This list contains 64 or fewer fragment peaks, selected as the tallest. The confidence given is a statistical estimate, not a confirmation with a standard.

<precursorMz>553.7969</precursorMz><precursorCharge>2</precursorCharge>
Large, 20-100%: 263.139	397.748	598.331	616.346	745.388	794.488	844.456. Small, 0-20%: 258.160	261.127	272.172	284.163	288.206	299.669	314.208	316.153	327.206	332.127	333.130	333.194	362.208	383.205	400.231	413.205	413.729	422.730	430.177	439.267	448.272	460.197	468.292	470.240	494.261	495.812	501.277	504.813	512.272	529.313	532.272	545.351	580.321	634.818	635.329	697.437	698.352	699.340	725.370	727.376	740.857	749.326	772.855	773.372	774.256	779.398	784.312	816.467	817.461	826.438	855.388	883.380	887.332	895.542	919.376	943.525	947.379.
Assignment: YVVESPVWK (99%)
Modifications: none | Chemical formula: C54H79N11O14 | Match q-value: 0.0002 | From protein: DUF4139 domain-containing protein (MXAN_0657, Q1DEJ8) | Protein's organism: Myxococcus xanthus | Cleavage: one end was not made by the enzyme | Order not shown by the fragments: P6-V7, W8-K9
Fragment assignments:
b2 263.139
int. SPV 284.163
y5-H2O^2 299.669
int. VES 316.153
y2 333.194
b3 362.208
int. VESP 413.205
y7-H2O^2 413.729
y7^2 422.730
int. SPVW 470.240
y4 529.313
y5-H2O 598.331
y5 616.346
y6-H2O 727.376
y6 745.388
y7 844.456
y8 943.525

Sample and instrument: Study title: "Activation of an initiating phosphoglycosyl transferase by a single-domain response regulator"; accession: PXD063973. The sample derives from Myxococcus xanthus DK 1622. The study asks how the phosphorylated single-domain response regulator EpsW activates exopolysaccharide biosynthesis in Myxococcus xanthus. It compares whole-cell proteomes of an epsW deletion mutant and wild type, and uses MiniTurbo proximity labelling (mTurbo-EpsW versus an sfGFP-mTurbo control) in wild type, difE and difD difG mutant backgrounds to find EpsW interaction partners. Experimental condition: strain: DK1622 background; material: cells. Protease used: trypsin. Peptides were fragmented with HCD and the spectra were recorded on Orbitrap Exploris 480.